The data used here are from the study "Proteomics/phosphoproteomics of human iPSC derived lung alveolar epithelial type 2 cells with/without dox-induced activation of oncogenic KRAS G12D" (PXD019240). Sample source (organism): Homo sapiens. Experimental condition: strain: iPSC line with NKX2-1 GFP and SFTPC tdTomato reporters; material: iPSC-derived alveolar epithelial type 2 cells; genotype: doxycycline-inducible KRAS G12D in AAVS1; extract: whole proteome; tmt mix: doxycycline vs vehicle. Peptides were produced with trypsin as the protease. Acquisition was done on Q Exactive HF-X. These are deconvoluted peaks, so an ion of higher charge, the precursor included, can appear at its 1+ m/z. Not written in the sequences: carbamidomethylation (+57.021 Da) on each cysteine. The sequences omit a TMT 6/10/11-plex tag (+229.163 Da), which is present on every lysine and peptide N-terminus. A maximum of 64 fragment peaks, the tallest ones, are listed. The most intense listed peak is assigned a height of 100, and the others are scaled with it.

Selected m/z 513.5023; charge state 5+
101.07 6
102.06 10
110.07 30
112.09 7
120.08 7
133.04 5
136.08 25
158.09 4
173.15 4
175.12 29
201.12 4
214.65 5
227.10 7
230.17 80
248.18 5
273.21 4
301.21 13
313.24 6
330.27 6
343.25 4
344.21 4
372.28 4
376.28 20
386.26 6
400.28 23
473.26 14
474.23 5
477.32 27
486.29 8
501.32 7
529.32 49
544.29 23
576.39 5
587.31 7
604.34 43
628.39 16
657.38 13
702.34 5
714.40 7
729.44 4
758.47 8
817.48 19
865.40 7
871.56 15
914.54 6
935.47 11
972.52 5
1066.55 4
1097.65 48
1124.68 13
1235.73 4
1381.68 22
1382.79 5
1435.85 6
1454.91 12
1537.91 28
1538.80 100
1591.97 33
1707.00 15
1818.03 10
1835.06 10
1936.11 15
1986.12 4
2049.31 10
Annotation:
175.12,y1 +R
758.47,y4 +PKE
871.56,y5 +L
1097.65,y7 +PE
1454.91,y8 +K
1591.97,y9 +H
1707.00,y10 +D
1835.06,y11 +Q
1936.11,y12 +T
301.21,b1 +A
400.28,b2 +V
529.32,b3 +E
628.39,b4 +V
729.44,b5 +T
972.52,b7 +QD
158.09,y1-NH3
1818.03,y11-NH3
273.21,a1
372.28,a2
501.32,a3
101.07,imm(Q)
102.06,imm(E)
110.07,imm(H)
112.09,imm(R-NH3)
230.17,tag ion
Ranked matches:
1. AVEVTQDHKPELPKER - very strong, 99%
Formula: C105[13C]12H194N27[15N]3O33
Error: +0.5 ppm
Share of listed intensity explained: 48%
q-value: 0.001
From protein: Protein phosphatase 1D (PPM1D, O15297)
Organism: Homo sapiens
Observed mass: 2562.475 Da
Order taken from the database: P10-E11, P13-E15